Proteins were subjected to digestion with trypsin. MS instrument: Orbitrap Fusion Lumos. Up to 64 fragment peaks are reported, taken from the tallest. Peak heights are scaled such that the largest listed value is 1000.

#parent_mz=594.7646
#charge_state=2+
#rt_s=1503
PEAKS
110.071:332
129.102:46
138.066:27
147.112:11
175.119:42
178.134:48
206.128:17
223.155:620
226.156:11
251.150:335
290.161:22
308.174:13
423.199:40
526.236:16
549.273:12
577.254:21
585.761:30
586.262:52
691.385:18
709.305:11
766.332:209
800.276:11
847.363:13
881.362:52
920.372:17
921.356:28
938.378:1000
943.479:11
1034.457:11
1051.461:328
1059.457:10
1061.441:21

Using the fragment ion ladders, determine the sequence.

The precursor has m/z 594.7646 and charge 2+, which gives a neutral mass of 1187.515 Da.

y series, C-terminal residue first, counted from water plus a proton (19.018):
y1 175.119: +156.101 = R
y? 549.273: +374.154 = an unresolved gap
y? 709.305: +160.032 = C(+57.02)
y? 766.332: +57.027 = G
y? 881.362: +115.030 = D
y? 938.378: +57.016 = G
y? 1051.461: +113.083 = L/I
From the last y ion to the whole peptide (MH+): 137.06 = H

b ions, from the N-terminus, starting at a proton (1.007):
b2 251.150: +250.143 = a gap consistent with H + L/I
b3 308.174: +57.024 = G
b4 423.199: +115.025 = D
b? 800.276: +377.077 = an unresolved gap
Last b ion to MH+ minus water: 370.24 = an unresolved gap

From b 800.276, y 549.273 and the neutral mass: 160.02 = C(+57.02)
From b 800.276, y 175.119 and the neutral mass: 214.13 = a gap consistent with L/I + T

Together the steps give HLGDGC[+57.0215]C[+57.0215](214.13 Da)R, with each open stretch written as its mass. Each L may be isoleucine.

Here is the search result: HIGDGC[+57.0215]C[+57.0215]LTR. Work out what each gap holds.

LT weighs 214.132, for the gap of 214.13.
The whole peptide comes to 1187.518 Da, against 1187.515 measured.

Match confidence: high
Peak labels: 110.07 = immonium H | 175.12 = y1+ | 223.16 = a2+ | 251.15 = b2+ | 290.16 = b3-H2O+ | 308.17 = b3+ | 423.20 = b4+ | 526.24 = y9++ | 549.27 = y4+ | 585.76 = precursor-H2O++ | 709.31 = y5+ | 766.33 = y6+ | 800.28 = b7+ | 881.36 = y7+ | 920.37 = y8-H2O+ | 921.36 = y8-NH3+ | 938.38 = y8+ | 1051.46 = y9+